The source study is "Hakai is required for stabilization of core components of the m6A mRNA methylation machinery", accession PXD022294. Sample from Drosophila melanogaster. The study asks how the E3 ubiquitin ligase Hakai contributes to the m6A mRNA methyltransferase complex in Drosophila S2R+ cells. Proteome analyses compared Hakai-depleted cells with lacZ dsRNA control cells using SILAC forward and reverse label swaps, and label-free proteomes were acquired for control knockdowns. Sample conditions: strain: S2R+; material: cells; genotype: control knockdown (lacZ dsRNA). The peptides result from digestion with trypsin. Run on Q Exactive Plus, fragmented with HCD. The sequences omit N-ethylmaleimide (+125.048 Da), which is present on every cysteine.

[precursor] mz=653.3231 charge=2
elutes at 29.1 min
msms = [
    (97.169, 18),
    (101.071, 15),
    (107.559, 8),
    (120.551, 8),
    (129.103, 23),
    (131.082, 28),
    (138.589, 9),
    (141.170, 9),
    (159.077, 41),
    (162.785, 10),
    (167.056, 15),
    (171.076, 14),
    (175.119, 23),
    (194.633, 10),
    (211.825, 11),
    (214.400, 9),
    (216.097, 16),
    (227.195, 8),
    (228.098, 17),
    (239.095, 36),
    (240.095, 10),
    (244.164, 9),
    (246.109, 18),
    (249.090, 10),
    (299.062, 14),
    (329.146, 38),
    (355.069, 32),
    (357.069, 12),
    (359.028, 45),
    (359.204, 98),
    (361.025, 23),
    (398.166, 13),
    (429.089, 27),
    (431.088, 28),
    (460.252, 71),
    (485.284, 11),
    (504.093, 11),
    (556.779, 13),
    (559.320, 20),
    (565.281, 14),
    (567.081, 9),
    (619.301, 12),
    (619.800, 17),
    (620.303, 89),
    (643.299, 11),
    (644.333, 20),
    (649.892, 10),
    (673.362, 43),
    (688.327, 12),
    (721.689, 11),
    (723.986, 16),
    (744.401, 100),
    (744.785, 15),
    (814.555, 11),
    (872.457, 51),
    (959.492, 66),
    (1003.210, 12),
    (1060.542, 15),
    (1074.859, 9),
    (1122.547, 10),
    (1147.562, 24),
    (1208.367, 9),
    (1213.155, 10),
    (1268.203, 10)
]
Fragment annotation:
* 175.119 = y1
* 359.204 = y3
* 460.252 = y4
* 559.320 = y5
* 673.362 = y6
* 744.401 = y7
* 872.457 = y8
* 959.492 = y9
* 1060.542 = y10
* 1147.562 = y11
* 159.077 = b2
* 246.109 = b3
* 565.281 = y11-H2O 2+
* 228.098 = b3-H2O
* 329.146 = b4-H2O
* 131.082 = a2
* 216.097 = int(SQ)
* 101.071 = imm. Q
Top candidate: SASTSQANVTPSR
Match confidence: 99%
Modified residues: none
Elemental formula: C51H88N18O22
Monoisotopic mass: 1304.6321 Da
Precursor error: -0.3 ppm
Matched intensity: 49%
Bond coverage: 10 of 12
Species: Drosophila melanogaster
Neutral mass: 1304.632 Da
Order not fixed by the main ion series: S1-A2, P11-S12